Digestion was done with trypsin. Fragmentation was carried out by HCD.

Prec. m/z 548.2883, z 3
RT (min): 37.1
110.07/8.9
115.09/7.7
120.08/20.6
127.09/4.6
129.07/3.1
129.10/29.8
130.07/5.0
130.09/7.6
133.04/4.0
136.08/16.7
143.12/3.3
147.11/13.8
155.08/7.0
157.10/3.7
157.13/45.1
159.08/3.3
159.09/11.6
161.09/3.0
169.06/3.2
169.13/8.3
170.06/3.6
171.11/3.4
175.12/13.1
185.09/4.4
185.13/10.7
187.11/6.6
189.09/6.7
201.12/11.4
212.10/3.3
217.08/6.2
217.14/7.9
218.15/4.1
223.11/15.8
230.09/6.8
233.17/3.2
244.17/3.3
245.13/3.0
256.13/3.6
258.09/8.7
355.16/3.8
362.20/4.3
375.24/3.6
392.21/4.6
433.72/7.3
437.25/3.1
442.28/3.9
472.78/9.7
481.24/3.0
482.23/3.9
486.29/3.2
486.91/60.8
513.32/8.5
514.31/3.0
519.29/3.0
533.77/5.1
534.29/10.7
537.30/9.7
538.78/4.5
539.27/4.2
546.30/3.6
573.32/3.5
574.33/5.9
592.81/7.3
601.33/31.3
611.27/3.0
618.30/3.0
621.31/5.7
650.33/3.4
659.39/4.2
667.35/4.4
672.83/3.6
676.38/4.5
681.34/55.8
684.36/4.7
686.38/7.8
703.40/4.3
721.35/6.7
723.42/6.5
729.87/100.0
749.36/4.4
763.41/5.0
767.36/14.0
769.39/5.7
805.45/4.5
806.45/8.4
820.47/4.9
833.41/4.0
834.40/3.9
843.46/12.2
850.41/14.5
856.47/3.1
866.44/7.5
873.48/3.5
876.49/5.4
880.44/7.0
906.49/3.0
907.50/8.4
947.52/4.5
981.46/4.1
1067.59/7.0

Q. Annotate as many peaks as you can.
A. 120.08: F immonium | 133.04: C(cam) immonium | 157.13: a2 | 175.12: y1 | 185.13: b2 | 437.25: y7(2+) | 472.78: y8(2+) | 486.91: y12(3+) | 537.30: y9(2+) | 592.81: y10-NH3(2+) | 601.33: y10(2+) | 672.83: y11-NH3(2+) | 681.34: y11(2+) | 686.38: y5-NH3 | 703.40: y5 | 721.35: y12-NH3(2+) | 729.87: y12(2+)

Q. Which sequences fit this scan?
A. {"AIPC(cam)QEAGLPFQRR": "confident, 99%"}